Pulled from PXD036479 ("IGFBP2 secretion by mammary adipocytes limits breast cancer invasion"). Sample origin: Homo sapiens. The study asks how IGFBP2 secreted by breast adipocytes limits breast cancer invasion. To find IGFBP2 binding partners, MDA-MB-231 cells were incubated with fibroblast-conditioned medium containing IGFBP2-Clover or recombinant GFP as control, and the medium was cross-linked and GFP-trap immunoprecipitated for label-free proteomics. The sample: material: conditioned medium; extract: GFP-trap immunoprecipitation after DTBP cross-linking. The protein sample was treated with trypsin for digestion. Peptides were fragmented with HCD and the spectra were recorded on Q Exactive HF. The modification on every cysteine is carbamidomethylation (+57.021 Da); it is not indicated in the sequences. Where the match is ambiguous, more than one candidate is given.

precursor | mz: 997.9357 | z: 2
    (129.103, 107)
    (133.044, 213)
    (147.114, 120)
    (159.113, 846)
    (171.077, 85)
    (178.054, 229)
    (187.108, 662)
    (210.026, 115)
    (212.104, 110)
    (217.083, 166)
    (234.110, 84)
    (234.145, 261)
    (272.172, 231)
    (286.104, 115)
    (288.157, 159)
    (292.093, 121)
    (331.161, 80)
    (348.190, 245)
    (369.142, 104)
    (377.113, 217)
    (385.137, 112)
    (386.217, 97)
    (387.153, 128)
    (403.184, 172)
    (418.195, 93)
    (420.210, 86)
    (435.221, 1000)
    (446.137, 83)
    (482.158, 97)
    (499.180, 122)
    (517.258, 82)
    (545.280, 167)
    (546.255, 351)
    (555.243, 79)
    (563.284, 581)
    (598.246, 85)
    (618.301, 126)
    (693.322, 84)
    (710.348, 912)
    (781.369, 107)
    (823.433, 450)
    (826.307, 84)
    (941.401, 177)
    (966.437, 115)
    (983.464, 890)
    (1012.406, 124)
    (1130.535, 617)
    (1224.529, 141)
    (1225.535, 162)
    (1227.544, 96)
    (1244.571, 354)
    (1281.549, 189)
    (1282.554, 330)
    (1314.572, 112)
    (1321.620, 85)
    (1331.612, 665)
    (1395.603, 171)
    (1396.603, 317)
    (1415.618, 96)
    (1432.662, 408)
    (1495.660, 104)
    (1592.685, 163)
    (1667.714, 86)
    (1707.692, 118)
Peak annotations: 147.114 y1 +K, 234.145 y2 +S, 348.190 y3 +N, 435.221 y4 +S, 563.284 y5 +Q, 710.348 y6 +F, 823.433 y7 +L, 983.464 y8 +C, 1130.535 y9 +F, 1244.571 y10 +N, 1331.612 y11 +S, 1432.662 y12 +T, 1592.685 y13 +C, 187.108 b2 +SV, 288.157 b3 +T, 403.184 b4 +D, 1012.406 b9, 129.103 y1-H2O, 331.161 y3-NH3, 418.195 y4-NH3, 546.255 y5-NH3, 693.322 y6-NH3, 966.437 y8-NH3, 1227.544 y10-NH3, 1314.572 y11-NH3, 1415.618 y12-NH3, 159.113 a2, 217.083 int(TD), 377.113 int(TDC), 133.044 immonium C(cam)
Potential peptides:
1. SVTDCTSNFCLFQSNSK [99%]
Modifications: only the fixed ones; Molecular formula: C82H127N23O31S2; Monoisotopic mass: 1993.8510 Da; Error: +2.9 ppm; Matched intensity: 70%; Bonds covered: 15 of 16; Protein match: Serotransferrin (TF, Q29443)